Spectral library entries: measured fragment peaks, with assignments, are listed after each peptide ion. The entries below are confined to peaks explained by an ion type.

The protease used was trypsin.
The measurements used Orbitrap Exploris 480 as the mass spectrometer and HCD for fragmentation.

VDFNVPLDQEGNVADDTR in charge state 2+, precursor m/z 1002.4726
120.081   52 imm(F);
169.134   29 internal VP-CO;
186.125   21 internal NV-CO;
187.109   31 a2;
197.129   66 internal VP;
214.120   33 internal NV;
215.102   28 b2;
234.124   21 internal FN-CO;
262.119   123 internal FN;
276.167   103 y2;
361.188   52 internal FNV;
362.172   55 b3;
377.144   91 internal DFN;
391.196   45 y3;
448.218   51 a4;
459.190   36 b4-NH3;
476.215   319 b4;
506.226   40 y4;
547.288   90 a5;
558.255   50 b5-NH3;
575.285   190 b5;
577.257   72 y5;
676.330   20 y6;
715.333   290 y13++;
764.871   34 y14++;
847.394   80 y8;
976.439   47 y9;
993.467   21 prec-H2O++;
1104.496   88 y10;
1219.514   81 y11;
1411.626   26 y13-H2O;
1412.656   33 y13-NH3;
1429.658   1000 y13;
1528.712   31 y14
Probability correct: 99%

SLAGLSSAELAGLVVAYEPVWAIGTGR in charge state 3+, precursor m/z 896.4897
136.076   167 imm(Y);
197.129   125 internal PV;
272.160   73 b3;
311.169   58 b4-H2O;
390.211   107 y4;
478.771   168 y9++;
503.296   72 y5;
557.300   84 y6-NH3;
574.332   107 y6;
760.418   141 y7;
798.410   75 b9-H2O;
956.532   1000 y9;
1057.555   209 b12;
1085.575   300 y10;
1152.630   89 b13-H2O;
1170.648   147 b13;
1248.640   362 y11;
1319.682   281 y12;
1418.736   103 y13
Probability correct: 99%